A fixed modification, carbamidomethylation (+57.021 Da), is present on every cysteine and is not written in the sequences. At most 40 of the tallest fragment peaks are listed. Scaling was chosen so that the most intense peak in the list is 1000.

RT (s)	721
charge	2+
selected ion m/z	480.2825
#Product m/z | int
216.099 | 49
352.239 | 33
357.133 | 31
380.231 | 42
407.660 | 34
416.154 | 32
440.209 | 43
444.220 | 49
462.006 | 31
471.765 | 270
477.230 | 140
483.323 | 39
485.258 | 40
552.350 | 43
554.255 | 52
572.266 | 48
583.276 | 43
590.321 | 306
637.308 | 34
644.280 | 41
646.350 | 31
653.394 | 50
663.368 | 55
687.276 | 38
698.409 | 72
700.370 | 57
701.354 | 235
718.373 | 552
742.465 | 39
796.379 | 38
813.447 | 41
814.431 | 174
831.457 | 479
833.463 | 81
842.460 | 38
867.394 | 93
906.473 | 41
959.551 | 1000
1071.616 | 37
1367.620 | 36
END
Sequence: KIQINTDK - 0.99
PTMs: none | Chemical formula: C41H74N12O14 | Bonds covered: 4 of 7 | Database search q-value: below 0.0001 | Order not shown by the fragments: Q3-I4, N5-D7
Labelled peaks: precursor+ at 959.551, y6+ at 718.373, y7+ at 831.457, precursor-NH3++ at 471.765, y7-NH3+ at 814.431, y4+ at 477.230, int. NT at 216.099, b7+ at 813.447

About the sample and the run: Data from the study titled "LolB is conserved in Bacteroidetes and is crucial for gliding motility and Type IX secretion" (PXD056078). The biological source of the sample is Flavobacterium johnsoniae. The protein sample was treated with trypsin for digestion. Source instrument: timsTOF Pro.